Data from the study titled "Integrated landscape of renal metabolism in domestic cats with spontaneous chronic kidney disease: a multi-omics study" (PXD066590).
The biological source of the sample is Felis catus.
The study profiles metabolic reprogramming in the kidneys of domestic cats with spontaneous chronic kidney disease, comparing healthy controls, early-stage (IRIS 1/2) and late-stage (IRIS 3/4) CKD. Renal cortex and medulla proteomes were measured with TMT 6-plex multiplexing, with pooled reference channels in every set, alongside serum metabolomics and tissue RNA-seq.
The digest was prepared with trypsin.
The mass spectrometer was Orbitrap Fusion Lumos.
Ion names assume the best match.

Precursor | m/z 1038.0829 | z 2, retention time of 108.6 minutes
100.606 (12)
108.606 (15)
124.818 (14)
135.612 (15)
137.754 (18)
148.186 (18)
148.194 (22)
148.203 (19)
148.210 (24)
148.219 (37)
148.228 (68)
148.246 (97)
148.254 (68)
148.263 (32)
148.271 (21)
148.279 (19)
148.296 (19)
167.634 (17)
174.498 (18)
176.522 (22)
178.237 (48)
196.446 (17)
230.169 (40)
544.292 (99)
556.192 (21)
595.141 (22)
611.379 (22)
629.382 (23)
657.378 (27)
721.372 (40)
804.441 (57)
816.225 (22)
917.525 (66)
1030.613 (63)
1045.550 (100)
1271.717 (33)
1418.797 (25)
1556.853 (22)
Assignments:
- 721.37: y6
- 1045.55: y10
- 1271.72: y12
- 1418.80: y13
- 544.29: b3
- 657.38: b4
- 804.44: b5
- 917.53: b6
- 1030.61: b7
- 629.38: a4
- 230.17: tag ion
Peptide: [TMT6plex]-QGEIFLLPAGVPHSPQR (good, 90%)
Modifications: a TMT 6/10/11-plex tag on the N-terminus | Elemental formula: C92[13C]4H152N25[15N]O25 | Error: -0.7 ppm | Matched intensity: 43% | Cleavages seen: 6 of 16 | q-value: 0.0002 | Protein: 3-hydroxyanthranilate 3,4-dioxygenase (HAAO, A0ABI7XLV2) | Residues: 79-95 | Neutral mass: 2074.151 Da